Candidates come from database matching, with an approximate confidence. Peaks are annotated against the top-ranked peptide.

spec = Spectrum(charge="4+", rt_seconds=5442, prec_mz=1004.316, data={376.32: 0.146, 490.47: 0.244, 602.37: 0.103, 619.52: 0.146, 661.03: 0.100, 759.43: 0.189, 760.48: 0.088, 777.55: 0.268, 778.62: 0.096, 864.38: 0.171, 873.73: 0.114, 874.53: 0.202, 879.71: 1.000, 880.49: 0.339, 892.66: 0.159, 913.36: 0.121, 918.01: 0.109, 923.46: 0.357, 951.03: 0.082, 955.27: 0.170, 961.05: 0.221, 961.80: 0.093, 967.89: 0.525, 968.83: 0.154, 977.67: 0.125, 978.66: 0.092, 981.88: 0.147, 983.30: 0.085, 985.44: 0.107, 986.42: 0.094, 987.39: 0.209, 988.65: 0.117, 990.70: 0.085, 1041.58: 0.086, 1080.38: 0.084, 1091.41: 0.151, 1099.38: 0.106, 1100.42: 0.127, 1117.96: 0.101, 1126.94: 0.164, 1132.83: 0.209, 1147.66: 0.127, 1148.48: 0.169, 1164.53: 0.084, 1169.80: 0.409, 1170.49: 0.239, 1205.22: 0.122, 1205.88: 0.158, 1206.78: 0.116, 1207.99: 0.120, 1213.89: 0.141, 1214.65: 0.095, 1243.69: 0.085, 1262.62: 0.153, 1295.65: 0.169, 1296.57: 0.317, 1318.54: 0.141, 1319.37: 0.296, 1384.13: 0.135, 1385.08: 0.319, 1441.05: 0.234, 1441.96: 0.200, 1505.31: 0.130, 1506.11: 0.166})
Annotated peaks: {"777.55": "y5", "490.47": "y2", "1441.05": "b23++", "874.53": "y6-H2O", "955.27": "y21+++", "892.66": "y6", "1262.62": "b20++", "1091.41": "b17++", "376.32": "y1", "619.52": "y3", "1147.66": "b18++", "1205.22": "b19++", "988.65": "y7-NH3", "602.37": "y3-NH3", "778.62": "y5 iso1"}
Assignment: [+229.1629]-IAPALISSGISVVEQEK[+229.1629]LDNLMLELDGTENK[+229.1629]
Assignment confidence: very likely
Calculated monoisotopic mass: 4013.2215 Da
Bond coverage: 11 of 30
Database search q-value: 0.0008
From protein: Gamma-enolase (Eno2, P17183)
Residues: 73-103
Organism: Mus musculus

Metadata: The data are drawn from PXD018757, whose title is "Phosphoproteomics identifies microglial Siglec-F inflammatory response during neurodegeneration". Sample origin: Mus musculus. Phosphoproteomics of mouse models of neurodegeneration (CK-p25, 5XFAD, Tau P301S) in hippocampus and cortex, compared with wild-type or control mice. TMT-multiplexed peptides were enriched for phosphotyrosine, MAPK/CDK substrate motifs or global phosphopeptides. Sample details: method: TMT labelled, phosphopeptide enrichment, LC-MS/MS. The digest was prepared with trypsin. Fragmentation type: CID. Fragment m/z values are accurate only to about 0.5.